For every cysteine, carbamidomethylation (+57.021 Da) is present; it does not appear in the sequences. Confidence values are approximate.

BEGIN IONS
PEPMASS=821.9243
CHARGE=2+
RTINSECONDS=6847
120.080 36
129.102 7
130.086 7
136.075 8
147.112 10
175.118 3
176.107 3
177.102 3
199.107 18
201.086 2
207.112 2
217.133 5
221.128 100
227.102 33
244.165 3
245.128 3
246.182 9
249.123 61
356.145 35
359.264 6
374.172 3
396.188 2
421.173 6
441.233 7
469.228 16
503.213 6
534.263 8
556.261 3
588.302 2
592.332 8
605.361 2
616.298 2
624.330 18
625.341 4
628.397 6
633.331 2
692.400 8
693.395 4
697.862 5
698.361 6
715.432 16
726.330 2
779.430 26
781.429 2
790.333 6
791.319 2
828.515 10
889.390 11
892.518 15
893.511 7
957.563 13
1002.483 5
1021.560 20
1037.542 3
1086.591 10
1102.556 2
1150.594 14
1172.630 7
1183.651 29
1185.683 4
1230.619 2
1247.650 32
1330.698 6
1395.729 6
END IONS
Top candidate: TFFPEEISSM[+15.9949]VLVK
Reliability: 0.99
PTMs: oxidation on M10
Calculated monoisotopic mass: 1641.8324 Da
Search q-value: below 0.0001
Order not fixed by the main ion series: T1-F2, M10-V11
Assignments: 147.112 -> y1+; 246.182 -> y2+; 359.264 -> y3+; 605.361 -> y5+; 692.400 -> y6+; 779.430 -> y7+; 892.518 -> y8+; 1021.560 -> y9+; 1150.594 -> y10+; 1247.650 -> y11+; 624.330 -> y11++; 697.862 -> y12++; 249.123 -> b2+; 396.188 -> b3+; 129.102 -> y1-H2O+; 130.086 -> y1-NH3+; 628.397 -> y6-CH4SO+; 715.432 -> y7-CH4SO+; 828.515 -> y8-CH4SO+; 957.563 -> y9-CH4SO+; 1183.651 -> y11-CH4SO+; 1230.619 -> y11-NH3+; 592.332 -> y11-CH4SO++; 221.128 -> a2+; 199.107 -> internal-PE-CO; 217.133 -> internal-FP-CO; 227.102 -> internal-PE; 245.128 -> internal-FP; 356.145 -> internal-PEE; 374.172 -> internal-FPE; 421.173 -> internal-SSM[+15.9949]V; 469.228 -> internal-PEEI; 503.213 -> internal-FPEE; 556.261 -> internal-PEEIS; 120.080 -> imm F; 698.361 -> y12++ iso1

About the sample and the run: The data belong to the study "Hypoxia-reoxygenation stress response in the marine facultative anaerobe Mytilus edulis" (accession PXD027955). The material is from Mytilus edulis. Experimental condition: material: digestive gland mitochondria; extract: phosphoprotein enrichment; treatment: normoxic control. Enzyme: trypsin. Acquired on Q Exactive.